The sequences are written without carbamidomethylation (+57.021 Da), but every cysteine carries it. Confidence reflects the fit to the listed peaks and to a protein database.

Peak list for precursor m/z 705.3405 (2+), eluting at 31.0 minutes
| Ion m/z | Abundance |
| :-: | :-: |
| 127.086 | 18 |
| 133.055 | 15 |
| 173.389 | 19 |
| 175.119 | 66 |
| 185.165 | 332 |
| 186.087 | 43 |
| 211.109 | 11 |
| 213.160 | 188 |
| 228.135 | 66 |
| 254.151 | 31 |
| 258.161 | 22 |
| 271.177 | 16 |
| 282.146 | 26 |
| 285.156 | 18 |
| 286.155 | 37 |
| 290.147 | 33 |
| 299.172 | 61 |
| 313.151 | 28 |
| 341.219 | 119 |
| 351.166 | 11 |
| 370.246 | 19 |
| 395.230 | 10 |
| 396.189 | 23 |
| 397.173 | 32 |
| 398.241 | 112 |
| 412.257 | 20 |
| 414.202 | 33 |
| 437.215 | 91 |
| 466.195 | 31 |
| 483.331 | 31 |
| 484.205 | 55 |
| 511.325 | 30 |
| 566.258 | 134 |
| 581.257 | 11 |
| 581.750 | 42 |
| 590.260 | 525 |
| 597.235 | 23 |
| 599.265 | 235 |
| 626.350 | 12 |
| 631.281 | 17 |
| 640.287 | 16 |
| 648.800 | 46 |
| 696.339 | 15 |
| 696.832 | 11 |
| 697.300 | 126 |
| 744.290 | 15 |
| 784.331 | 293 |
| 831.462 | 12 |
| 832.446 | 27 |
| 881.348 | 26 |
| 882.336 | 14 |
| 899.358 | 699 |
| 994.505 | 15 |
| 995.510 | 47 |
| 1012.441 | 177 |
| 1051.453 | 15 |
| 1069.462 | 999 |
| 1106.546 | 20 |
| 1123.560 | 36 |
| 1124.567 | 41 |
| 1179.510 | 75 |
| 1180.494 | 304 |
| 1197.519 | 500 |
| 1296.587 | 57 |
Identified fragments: 175.119 [y1]; 185.165 [a2]; 186.087 [internal QG]; 213.160 [b2]; 228.135 [internal VQ]; 285.156 [internal VQG]; 290.147 [y2]; 299.172 [internal QGI]; 341.219 [b3]; 370.246 [a4]; 398.241 [b4]; 414.202 [internal QGID]; 437.215 [y3]; 483.331 [a5]; 511.325 [b5]; 566.258 [y4]; 590.260 [y10-H2O(2+)]; 599.265 [y10(2+)]; 626.350 [b6]; 640.287 [y11-NH3(2+)]; 648.800 [y11(2+)]; 696.339 [precursor-H2O(2+)]; 696.832 [precursor-NH3(2+)]; 697.300 [y5]; 784.331 [y6]; 881.348 [y7-H2O]; 882.336 [y7-NH3]; 899.358 [y7]; 1012.441 [y8]; 1051.453 [y9-H2O]; 1069.462 [y9]; 1179.510 [y10-H2O]; 1180.494 [y10-NH3]; 1197.519 [y10]; 1296.587 [y11]
Candidate sequences:
1. IVQGIDSMEFDR: 0.99
Formula: C60H96N16O21S
Mass error: +0.6 ppm
Bonds covered: 11 of 11
Protein match: Pyruvate, phosphate dikinase (ppdK, A0A0D8FS54)
Position in protein: 145-156
Precursor neutral mass: 1408.666 Da
Residues the ladder does not order: none

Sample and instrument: This sample is of Ferrimicrobium acidiphilum DSM 19497 origin. Sample conditions: run type: fraction series; strain: DSM 19497; material: cells; fraction: basic reverse phase fraction 09. Enzymatic digestion was performed using trypsin. MS instrument: Orbitrap Fusion | fragmentation: HCD.